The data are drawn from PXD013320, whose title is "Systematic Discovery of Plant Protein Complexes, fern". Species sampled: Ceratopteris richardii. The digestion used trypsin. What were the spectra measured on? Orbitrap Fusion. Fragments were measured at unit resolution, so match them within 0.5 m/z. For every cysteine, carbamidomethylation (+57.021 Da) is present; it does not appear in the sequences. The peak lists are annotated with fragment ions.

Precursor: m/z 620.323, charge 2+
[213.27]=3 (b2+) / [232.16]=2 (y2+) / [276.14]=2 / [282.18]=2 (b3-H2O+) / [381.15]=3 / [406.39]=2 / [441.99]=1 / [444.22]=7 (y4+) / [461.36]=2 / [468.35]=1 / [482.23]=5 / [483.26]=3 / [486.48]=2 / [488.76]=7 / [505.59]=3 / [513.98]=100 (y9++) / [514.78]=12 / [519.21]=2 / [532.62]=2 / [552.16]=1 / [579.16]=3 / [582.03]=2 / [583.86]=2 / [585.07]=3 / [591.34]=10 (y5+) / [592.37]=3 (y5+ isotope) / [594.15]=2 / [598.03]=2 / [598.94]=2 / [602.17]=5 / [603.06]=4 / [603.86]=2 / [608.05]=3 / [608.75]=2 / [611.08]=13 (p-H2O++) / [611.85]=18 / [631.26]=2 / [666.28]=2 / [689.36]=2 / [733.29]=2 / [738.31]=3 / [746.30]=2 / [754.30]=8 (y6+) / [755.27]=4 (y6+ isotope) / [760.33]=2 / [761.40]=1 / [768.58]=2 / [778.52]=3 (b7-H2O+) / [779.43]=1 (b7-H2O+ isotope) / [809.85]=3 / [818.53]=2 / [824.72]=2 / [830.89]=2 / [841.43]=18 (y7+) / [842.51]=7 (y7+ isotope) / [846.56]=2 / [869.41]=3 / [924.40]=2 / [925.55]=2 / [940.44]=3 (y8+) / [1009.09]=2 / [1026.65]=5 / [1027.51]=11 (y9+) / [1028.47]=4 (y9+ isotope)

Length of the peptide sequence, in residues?
Length: 11 residues.

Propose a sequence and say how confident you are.
VLSVSYFPDGR
ID confidence: very strong

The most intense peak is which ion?
The peak at m/z 513.98 belongs to y9++, i.e. the last 9 residues (SVSYFPDGR), charge 2+.

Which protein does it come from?
DUF3598 domain-containing protein (KP509_28G025800, A0A8T2RCP2), residues 361 to 371.

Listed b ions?
b2.